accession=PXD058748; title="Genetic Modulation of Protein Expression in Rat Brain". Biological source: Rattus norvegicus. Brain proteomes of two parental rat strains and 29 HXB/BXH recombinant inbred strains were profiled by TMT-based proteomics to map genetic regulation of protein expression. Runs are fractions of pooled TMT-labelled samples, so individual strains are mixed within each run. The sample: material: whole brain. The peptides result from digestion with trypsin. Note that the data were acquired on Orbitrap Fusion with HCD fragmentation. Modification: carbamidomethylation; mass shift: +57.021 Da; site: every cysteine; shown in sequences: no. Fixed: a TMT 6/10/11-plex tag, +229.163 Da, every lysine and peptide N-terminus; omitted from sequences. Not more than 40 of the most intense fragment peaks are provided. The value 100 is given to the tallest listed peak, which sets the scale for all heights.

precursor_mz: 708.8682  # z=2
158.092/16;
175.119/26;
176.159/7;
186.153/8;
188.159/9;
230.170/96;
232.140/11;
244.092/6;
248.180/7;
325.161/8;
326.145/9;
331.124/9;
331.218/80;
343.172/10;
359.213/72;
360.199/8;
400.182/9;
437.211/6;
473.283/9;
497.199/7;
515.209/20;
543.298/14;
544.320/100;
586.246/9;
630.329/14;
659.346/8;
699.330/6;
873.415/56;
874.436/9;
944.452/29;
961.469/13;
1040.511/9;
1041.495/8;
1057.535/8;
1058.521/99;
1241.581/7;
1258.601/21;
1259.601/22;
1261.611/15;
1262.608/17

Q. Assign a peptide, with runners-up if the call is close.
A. EPSSQDALQGR (99%)

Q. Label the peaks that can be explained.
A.
y1-NH3: 158.092
y1: 175.119
cleaved tag: 230.170
y2: 232.140
int(QD): 244.092
int(SQD): 331.124
a1: 331.218
y3-NH3: 343.172
b1: 359.213
y3: 360.199
int(PSSQ): 400.182
y4: 473.283
int(PSSQD): 515.209
b3: 543.298
y5: 544.320
int(PSSQDA): 586.246
b4: 630.329
y6: 659.346
b6: 873.415
y8: 874.436
b7: 944.452
y9: 961.469
b8-NH3: 1040.511
y10-NH3: 1041.495
b8: 1057.535
y10: 1058.521

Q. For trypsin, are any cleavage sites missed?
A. No, none.

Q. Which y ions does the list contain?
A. y1, y2, y3, y4, y5, y6, y8, y9 and y10.

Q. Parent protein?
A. Inactive tyrosine-protein kinase 7 (Ptk7, A0A8I6ALM9), residues 46 to 56.